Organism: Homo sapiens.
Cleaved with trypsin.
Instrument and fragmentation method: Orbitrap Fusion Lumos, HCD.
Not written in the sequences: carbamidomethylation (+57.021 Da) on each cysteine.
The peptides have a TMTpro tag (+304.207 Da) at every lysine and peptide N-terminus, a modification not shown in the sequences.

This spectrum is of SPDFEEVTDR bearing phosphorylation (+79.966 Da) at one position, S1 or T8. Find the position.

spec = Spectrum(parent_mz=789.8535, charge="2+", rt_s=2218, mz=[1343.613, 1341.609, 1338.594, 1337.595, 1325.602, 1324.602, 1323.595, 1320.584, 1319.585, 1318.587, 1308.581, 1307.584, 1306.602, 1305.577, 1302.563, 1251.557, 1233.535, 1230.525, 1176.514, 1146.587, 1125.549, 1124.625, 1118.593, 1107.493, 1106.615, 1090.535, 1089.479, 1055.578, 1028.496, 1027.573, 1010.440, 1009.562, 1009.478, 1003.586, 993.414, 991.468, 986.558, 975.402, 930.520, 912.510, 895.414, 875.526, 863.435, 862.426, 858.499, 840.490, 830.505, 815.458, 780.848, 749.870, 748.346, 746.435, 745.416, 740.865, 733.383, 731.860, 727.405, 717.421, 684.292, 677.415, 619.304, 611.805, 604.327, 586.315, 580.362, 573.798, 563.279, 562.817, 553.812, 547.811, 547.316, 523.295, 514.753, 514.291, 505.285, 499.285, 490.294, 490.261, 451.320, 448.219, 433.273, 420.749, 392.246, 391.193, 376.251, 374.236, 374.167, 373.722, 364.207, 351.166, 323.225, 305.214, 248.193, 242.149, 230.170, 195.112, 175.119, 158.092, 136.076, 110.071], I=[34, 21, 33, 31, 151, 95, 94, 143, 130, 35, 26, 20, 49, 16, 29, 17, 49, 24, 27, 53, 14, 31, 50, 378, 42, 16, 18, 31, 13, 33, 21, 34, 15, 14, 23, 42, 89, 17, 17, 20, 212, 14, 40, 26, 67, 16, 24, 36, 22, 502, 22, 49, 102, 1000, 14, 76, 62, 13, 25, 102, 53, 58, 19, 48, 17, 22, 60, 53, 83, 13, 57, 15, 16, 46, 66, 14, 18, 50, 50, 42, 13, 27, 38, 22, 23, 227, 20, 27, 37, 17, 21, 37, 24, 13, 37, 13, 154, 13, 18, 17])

Site = S1; peptide = S[Phospho]PDFEEVTDR. A modification at S1 accounts for y5 at 619.304, y7 at 895.414 and y9 at 1107.493, whereas one at T8 does not.

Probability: 99%
Fragment ions: y1-NH3 at 158.092, y1 at 175.119, cleaved tag at 305.214, y3-NH3 at 374.167, y3 at 391.193, y4 at 490.261, b3-H3PO4 at 586.315, y5 at 619.304, b3 at 684.292, b4-H3PO4 at 733.383, parent-H3PO4(2+) at 740.865, y6 at 748.346, parent-H2O(2+) at 780.848, b5-H3PO4 at 862.426, y7 at 895.414, b6-H3PO4 at 991.468, y8-NH3 at 993.414, y8 at 1010.440, y9-H2O at 1089.479, b7-H3PO4 at 1090.535, y9 at 1107.493, b9-H3PO4 at 1306.602